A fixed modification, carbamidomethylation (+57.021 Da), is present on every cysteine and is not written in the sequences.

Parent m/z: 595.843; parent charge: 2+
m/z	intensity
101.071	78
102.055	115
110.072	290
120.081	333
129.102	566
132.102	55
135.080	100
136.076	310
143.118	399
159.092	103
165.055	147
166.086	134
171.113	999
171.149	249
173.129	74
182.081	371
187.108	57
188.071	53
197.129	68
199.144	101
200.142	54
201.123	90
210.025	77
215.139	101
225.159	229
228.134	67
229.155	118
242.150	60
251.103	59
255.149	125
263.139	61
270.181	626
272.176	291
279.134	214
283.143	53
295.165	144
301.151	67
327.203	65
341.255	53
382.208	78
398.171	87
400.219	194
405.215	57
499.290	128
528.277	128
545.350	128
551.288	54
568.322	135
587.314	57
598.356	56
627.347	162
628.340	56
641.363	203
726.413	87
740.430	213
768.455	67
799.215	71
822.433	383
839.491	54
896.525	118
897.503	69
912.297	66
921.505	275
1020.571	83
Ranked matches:
- VAVVGDKVQLY | 0.99
Modifications: none; Molecular formula: C55H91N13O16; Monoisotopic mass: 1189.6707 Da; Matched intensity: 42%; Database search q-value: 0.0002
Peak labels:
101.071	78	immonium Q
102.055	115	unassigned
110.072	290	unassigned
120.081	333	unassigned
129.102	566	unassigned
132.102	55	unassigned
135.080	100	unassigned
136.076	310	immonium Y
143.118	399	a2
159.092	103	unassigned
165.055	147	unassigned
166.086	134	unassigned
171.113	999	b2
171.149	249	unassigned
173.129	74	unassigned
182.081	371	y1
187.108	57	unassigned
188.071	53	unassigned
197.129	68	unassigned
199.144	101	unassigned
200.142	54	unassigned
201.123	90	unassigned
210.025	77	unassigned
215.139	101	unassigned
225.159	229	unassigned
228.134	67	unassigned
229.155	118	unassigned
242.150	60	unassigned
251.103	59	unassigned
255.149	125	unassigned
263.139	61	unassigned
270.181	626	b3
272.176	291	unassigned
279.134	214	unassigned
283.143	53	unassigned
295.165	144	y2
301.151	67	int. GDK
327.203	65	int. AVVG
341.255	53	unassigned
382.208	78	unassigned
398.171	87	unassigned
400.219	194	int. VGDK
405.215	57	y3-H2O
499.290	128	unassigned
528.277	128	unassigned
545.350	128	unassigned
551.288	54	unassigned
568.322	135	unassigned
587.314	57	unassigned
598.356	56	unassigned
627.347	162	unassigned
628.340	56	unassigned
641.363	203	unassigned
726.413	87	unassigned
740.430	213	unassigned
768.455	67	b8
799.215	71	unassigned
822.433	383	y7
839.491	54	unassigned
896.525	118	b9
897.503	69	unassigned
912.297	66	unassigned
921.505	275	y8
1020.571	83	y9

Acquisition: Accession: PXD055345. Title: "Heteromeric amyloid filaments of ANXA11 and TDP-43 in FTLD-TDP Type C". The specimen is from Homo sapiens. Sample details: material: prefrontal cortex, sarkosyl-insoluble filament extract; clinical group: FTLD-TDP type C; extract: sarkosyl-insoluble, chymotrypsin digest; fraction: 3. The enzyme used for digestion was chymotrypsin. How were the spectra acquired? On Q Exactive Plus, using HCD.